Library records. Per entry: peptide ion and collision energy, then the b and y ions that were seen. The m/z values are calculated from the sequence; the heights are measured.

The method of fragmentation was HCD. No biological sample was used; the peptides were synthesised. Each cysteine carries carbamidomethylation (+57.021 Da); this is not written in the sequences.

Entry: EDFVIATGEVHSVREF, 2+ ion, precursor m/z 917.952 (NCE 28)
245.077 17 = b2
392.145 50 = b3
491.214 33 = b4
672.849 17 = y12^2+
774.389 17 = y6
1059.522 50 = y9
1160.569 67 = y10
1231.607 100 = y11
1344.691 33 = y12

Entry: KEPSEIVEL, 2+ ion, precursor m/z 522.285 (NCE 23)
132.102 38 = y1
258.145 3 = b2
261.145 27 = y2
342.682 7 = b6^2+
360.213 8 = y3
392.216 19 = b7^2+
442.230 2 = b4
456.737 25 = b8^2+
473.297 1 = y4
571.272 10 = b5
684.356 54 = b6
783.425 100 = b7
786.424 7 = y7
912.467 71 = b8

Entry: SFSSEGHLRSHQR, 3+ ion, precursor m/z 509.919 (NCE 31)
175.119 2 = y1
235.108 9 = b2
322.140 1 = b3
495.771 10 = y8^2+
560.292 8 = y9^2+
603.808 18 = y10^2+
647.324 100 = y11^2+
720.858 3 = y12^2+

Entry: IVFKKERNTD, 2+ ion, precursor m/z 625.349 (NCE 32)
213.160 41 = b2
360.228 5 = b3
381.691 2 = y6^2+
445.738 25 = y7^2+
505.237 10 = y4
508.306 5 = b8^2+
519.272 100 = y8^2+
558.830 7 = b9^2+
568.807 40 = y9^2+
634.279 29 = y5
745.461 2 = b6
762.374 67 = y6
890.469 30 = y7
1037.537 66 = y8
1136.606 4 = y9

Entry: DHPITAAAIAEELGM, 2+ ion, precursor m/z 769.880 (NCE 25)
150.058 9 = y1
207.080 16 = y2
253.093 7 = b2
320.164 23 = y3
389.198 5 = b8^2+
445.740 28 = b9^2+
449.206 8 = y4
463.230 4 = b4
481.259 58 = b10^2+
545.780 80 = b11^2+
564.278 2 = b5
578.249 6 = y5
610.301 100 = b12^2+
635.315 6 = b6
649.286 11 = y6
666.843 17 = b13^2+
695.354 11 = b14^2+
706.352 12 = b7
762.370 4 = y7
777.389 35 = b8
833.407 1 = y8
890.473 64 = b9
961.510 32 = b10
1090.553 22 = b11
1219.595 51 = b12
1332.679 5 = b13
1389.701 2 = b14

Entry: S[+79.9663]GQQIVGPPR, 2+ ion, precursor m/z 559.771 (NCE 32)
175.119 16 = y1
263.161 3 = y5^2+
272.172 3 = y2
353.086 12 = b3
369.224 25 = y3
426.246 98 = y4
476.272 6 = y9^2+
481.144 16 = b4
525.314 87 = y5
594.228 7 = b5
638.398 44 = y6
766.457 100 = y7